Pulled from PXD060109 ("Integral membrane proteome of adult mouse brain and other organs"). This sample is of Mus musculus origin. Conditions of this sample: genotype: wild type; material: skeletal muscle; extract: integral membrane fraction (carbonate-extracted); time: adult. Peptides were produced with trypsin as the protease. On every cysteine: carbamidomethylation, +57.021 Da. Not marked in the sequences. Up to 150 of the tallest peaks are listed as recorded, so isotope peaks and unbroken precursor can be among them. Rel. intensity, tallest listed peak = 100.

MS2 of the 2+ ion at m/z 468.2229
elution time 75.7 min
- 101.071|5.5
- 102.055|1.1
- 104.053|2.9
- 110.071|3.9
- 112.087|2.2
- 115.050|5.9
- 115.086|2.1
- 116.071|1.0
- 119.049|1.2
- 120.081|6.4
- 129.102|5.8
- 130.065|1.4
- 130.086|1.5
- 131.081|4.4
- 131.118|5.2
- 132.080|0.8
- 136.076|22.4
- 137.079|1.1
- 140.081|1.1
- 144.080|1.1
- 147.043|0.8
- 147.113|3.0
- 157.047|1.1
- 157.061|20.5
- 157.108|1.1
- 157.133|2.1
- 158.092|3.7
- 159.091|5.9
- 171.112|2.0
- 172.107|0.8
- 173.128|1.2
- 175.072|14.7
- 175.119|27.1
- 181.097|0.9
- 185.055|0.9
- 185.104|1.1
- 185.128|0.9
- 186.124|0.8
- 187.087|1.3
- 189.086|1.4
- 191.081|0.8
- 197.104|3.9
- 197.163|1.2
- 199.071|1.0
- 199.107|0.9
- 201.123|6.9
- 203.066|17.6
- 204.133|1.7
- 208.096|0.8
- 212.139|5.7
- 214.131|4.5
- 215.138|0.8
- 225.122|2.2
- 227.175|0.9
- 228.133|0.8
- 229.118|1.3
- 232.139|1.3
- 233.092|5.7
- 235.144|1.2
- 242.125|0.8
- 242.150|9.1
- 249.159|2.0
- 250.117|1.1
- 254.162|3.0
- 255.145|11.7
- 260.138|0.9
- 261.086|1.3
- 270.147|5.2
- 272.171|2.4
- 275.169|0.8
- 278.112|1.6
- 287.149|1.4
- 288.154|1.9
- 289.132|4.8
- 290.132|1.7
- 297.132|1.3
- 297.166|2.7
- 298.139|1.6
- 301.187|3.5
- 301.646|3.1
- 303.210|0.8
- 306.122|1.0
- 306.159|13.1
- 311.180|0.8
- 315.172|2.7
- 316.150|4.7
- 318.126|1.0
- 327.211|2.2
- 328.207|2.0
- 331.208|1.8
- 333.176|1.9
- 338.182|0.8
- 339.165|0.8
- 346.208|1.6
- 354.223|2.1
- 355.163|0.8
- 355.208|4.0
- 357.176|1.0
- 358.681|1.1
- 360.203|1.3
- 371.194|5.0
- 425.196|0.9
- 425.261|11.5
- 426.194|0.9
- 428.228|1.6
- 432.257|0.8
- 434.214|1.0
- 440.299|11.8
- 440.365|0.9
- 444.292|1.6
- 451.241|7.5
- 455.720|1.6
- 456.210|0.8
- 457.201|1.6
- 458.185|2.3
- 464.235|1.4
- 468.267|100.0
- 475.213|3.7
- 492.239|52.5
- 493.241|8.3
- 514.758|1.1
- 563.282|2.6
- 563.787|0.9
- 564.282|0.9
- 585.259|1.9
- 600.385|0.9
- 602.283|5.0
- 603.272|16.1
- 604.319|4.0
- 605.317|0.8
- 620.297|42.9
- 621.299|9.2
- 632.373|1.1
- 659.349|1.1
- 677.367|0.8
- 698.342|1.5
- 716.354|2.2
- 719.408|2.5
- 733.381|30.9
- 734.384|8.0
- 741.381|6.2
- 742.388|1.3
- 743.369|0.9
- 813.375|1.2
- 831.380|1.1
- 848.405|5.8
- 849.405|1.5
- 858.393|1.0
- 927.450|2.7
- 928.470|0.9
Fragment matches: Q immonium 101.071, M immonium 104.053, R-NH3 immonium 112.087, y1-H2O 157.108, y1-NH3 158.092, W immonium 159.091, a2 175.072, y1 175.119, b2-H2O 185.055, internal DL-CO 201.123, b2 203.066, internal DL 229.118, internal LQ 242.150, a3 288.154, y2-NH3 289.132, internal WM-CO 290.132, b3-H2O 298.139, y2 306.159, b3 316.150, internal WM 318.126, internal DLQ 357.176, y5-NH3++ 358.681, b4-H2O 426.194, internal LQW 428.228, y3-NH3 475.213, y3 492.239, y3 M+1 493.241, y4-H2O 602.283, y4-NH3 603.272, y4 620.297, y4 M+1 621.299, y5-NH3 716.354, y5 733.381, y5 M+1 734.384, y6-NH3 831.380, y6 848.405, y6 M+1 849.405
Peptide matches:
#1 SDLQWMR - 0.99
Mods: none; Chemical formula: C40H62N12O12S; Calculated mass: 934.4331 Da; Mass error: -2.0 ppm; Intensity explained: 45%; Bonds covered: 6 of 6; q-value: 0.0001; Protein: Nebulin (Neb, A0A571BF58); Observed mass: 934.431 Da; Order taken from the database: none